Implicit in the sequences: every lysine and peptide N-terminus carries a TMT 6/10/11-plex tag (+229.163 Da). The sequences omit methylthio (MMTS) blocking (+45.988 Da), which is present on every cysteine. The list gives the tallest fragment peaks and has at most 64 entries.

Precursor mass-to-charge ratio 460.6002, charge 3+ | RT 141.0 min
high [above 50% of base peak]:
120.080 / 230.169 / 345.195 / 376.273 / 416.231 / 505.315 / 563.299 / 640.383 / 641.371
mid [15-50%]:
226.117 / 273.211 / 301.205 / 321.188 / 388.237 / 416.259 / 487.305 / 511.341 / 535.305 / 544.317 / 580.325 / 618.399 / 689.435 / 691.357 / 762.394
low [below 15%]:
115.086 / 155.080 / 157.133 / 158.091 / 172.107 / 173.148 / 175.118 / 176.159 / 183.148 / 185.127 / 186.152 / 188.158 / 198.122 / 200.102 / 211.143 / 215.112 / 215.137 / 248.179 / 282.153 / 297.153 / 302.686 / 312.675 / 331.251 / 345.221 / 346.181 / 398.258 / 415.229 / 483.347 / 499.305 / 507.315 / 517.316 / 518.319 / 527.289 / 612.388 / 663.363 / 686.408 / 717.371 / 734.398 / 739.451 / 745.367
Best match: DAFQALEK
Match probability: 99%
Mods: only the fixed ones; Molecular formula: C57[13C]8H104N12[15N]2O18; Precursor error: -5.4 ppm; Matched intensity: 59%; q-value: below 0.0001; Residues whose order the peaks leave open: none
Labelled peaks:
120.080	imm. F
157.133	int AL-CO
172.107	int QA-CO
185.127	int AL
200.102	int QA
230.169	tag ion
345.195	b1
345.221	y4^2+
376.273	y1
388.237	a2
416.231	b2
487.305	y2-H2O
505.315	y2
535.305	a3
563.299	b3
618.399	y3
663.363	a4
689.435	y4
691.357	b4
734.398	a5
745.367	b5-NH3
762.394	b5
Likely co-fragmented peptide: APLEVPQALGR, 3+, precursor 460.61. Ions: y1 175.118, b2 398.258, y4 416.259, b3 511.341, y5 544.317, b4 640.383, y6 641.371, b5 739.451

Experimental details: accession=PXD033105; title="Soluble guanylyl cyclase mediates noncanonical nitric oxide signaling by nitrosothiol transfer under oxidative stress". Species in the dataset: Mus musculus and Rattus norvegicus. Proteins were proteolysed with trypsin. Run on Q Exactive HF.